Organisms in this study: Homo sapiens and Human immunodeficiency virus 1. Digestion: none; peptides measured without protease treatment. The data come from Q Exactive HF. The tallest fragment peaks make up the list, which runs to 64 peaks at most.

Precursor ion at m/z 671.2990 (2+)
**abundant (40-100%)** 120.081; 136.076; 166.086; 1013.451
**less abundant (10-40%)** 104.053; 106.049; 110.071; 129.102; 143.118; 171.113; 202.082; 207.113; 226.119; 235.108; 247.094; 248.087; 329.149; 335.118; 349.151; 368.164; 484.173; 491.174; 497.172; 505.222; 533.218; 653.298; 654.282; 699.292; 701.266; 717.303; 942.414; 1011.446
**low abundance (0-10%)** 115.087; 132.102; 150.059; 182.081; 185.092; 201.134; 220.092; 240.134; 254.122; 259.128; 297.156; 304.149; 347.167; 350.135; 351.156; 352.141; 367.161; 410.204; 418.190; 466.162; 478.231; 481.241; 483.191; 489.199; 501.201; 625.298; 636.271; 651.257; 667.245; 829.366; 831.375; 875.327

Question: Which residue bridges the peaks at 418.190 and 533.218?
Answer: It works out to 115.028, which fits aspartate (D) (residue mass 115.027).

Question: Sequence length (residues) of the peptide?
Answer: Peptide length = 11 residues.

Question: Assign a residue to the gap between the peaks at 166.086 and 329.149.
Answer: Subtraction gives 163.063, which matches the residue mass of tyrosine (Y) (163.063).

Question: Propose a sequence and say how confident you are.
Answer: KCWDPSPQAYF
Probability: 99%

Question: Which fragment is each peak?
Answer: 166.09 -> y1 +F | 329.15 -> y2 +Y | 625.30 -> y5 +PQA | 418.19 -> b3 +KCW | 533.22 -> b4 +D | 717.30 -> b6 +PS | 942.41 -> b8 +PQ | 1013.45 -> b9 +A | 699.29 -> b6-H2O | 505.22 -> a4 | 297.16 -> internal PQA | 410.20 -> internal PSPQ | 481.24 -> internal PSPQA | 120.08 -> Imm-F | 136.08 -> Imm-Y

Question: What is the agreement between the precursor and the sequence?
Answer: Against the calculated m/z of 671.3003, the error is -1.9 ppm.